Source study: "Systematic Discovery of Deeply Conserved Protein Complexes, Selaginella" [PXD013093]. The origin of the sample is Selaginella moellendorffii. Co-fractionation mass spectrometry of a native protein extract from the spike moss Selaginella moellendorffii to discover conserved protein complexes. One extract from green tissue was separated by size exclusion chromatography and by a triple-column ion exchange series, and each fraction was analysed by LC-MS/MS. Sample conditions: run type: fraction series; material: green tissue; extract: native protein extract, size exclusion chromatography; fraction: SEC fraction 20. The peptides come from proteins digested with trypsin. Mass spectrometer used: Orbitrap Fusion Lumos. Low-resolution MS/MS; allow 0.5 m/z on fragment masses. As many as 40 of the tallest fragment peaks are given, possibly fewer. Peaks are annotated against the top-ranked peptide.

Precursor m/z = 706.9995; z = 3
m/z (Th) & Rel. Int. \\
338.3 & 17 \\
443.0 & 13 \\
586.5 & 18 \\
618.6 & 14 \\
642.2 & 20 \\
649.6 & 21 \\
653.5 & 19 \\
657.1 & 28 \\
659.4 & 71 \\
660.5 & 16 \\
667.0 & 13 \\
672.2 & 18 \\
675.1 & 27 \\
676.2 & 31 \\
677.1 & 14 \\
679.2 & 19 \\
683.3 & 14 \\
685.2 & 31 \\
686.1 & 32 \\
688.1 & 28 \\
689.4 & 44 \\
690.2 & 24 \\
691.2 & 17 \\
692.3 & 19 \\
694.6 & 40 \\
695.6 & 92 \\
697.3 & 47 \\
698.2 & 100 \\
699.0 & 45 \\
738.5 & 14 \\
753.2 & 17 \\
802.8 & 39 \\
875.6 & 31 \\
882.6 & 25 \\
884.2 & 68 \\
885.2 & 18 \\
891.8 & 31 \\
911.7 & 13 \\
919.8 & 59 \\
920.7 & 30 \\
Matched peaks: 338.3 is y2, 695.6 is y11++, 753.2 is y12++, 802.8 is y13++, 884.2 is y14++, 919.8 is y15++, 659.4 is y16+++, 642.2 is b12++, 891.8 is b16++, 882.6 is b16-H2O++
Assignment: SGHAYVDHQTADEIKEYR
Estimated probability: 0.90
Calculated mass: 2117.9766 Da; Precursor error: +0.0 ppm; Explained intensity: 36%; Bonds covered: 8 of 17; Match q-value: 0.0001; Order taken from the database: S1-G2, H8-D12, E13-E16, Y17-R18